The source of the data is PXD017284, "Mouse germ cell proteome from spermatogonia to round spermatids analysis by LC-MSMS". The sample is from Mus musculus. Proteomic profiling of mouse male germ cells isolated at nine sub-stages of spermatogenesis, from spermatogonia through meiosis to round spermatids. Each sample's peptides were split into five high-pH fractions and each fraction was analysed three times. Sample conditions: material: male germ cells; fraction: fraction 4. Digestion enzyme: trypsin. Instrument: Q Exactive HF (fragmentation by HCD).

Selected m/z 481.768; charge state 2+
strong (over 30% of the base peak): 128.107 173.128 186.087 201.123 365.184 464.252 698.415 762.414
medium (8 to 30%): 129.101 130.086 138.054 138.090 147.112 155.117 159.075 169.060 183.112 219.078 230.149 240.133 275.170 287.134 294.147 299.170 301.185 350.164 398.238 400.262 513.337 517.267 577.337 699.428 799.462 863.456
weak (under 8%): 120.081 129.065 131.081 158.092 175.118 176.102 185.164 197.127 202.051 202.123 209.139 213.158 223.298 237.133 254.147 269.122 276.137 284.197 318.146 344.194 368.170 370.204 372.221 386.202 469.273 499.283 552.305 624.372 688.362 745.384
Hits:
#1 VTGQIVAM(+15.99)K, 99%
Calculated mass: 961.5267 Da | Explained intensity: 73% | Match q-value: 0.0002 | Protein: Cyclin-dependent kinase 1 (Cdk1, P11440) | Protein positions: 25-33 | Species: Mus musculus | Measured neutral mass: 961.521 Da | Residues the ladder does not order: G3-Q4
Matched peaks: y1 +K at 147.112 | y2 +M(+15.99) at 294.147 | y3 +A at 365.184 | y4 +V at 464.252 | y5 +I at 577.337 | y7 +GQ at 762.414 | y8 +T at 863.456 | b2 +VT at 201.123 | b4 +GQ at 386.202 | b5 +I at 499.283 | y1-H2O at 129.101 | y1-NH3 at 130.086 | y2-H2O at 276.137 | y3-CH4SO at 301.185 | y5-CH4SO at 513.337 | y6-NH3 at 688.362 | y7-CH4SO at 698.415 | y7-NH3 at 745.384 | y8-CH4SO at 799.462 | b2-H2O at 183.112 | b3-H2O at 240.133 | a2 at 173.128 | a3 at 230.149 | TG-CO internal at 131.081 | GQ-CO internal at 158.092 | TG internal at 159.075 | IV-CO internal at 185.164 | GQ internal at 186.087 | IV internal at 213.158 | AM(+15.99) internal at 219.078 | TGQ-H2O internal at 269.122 | IVA internal at 284.197 | TGQ internal at 287.134 | GQI internal at 299.170 | VAM(+15.99) internal at 318.146 | GQIV internal at 398.238